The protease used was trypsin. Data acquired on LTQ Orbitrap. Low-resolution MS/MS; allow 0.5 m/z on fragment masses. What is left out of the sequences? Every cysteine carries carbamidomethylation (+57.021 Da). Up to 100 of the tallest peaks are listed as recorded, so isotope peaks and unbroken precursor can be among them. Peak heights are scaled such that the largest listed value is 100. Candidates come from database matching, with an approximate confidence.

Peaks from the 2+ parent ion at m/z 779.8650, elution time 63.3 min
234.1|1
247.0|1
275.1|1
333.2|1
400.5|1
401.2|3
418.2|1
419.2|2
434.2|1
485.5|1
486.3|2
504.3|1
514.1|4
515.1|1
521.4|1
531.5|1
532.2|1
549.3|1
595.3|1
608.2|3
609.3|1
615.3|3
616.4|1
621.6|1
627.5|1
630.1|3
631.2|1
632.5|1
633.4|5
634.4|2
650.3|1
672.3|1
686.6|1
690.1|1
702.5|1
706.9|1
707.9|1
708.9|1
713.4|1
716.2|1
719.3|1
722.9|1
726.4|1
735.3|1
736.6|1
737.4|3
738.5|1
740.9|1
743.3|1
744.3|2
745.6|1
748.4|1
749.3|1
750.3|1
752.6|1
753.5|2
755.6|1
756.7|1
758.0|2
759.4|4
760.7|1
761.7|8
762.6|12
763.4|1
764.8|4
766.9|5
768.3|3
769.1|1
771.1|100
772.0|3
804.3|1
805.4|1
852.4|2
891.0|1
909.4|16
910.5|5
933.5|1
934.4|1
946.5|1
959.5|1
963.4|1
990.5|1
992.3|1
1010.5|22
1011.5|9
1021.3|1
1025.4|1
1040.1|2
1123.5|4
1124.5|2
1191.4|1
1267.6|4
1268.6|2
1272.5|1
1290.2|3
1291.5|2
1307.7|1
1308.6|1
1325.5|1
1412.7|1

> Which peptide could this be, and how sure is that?
QYGSITGDESSTVSK (confident, 99%)

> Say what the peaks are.
771.1: p-H2O 2+, 1010.5: y10, 909.4: y9, 1011.5: y10 isotope, 910.5: y9 isotope, 633.4: b6-NH3, 1267.6: y13, 1123.5: y11, 737.4: y7, 608.2: y6, 419.2: b4-NH3, 1268.6: y13 isotope, 1124.5: y11 isotope, 738.5: y7 isotope, 609.3: y6 isotope

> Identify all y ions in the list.
y6, y7, y9, y10, y11 and y13.

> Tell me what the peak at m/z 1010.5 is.
m/z 1010.5 is identified as y10, representing the last 10 residues (TGDESSTVSK), charge 1+.

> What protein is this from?
mRNA cap guanine-N(7) methyltransferase (ABD1, P32783), residues 19 to 33.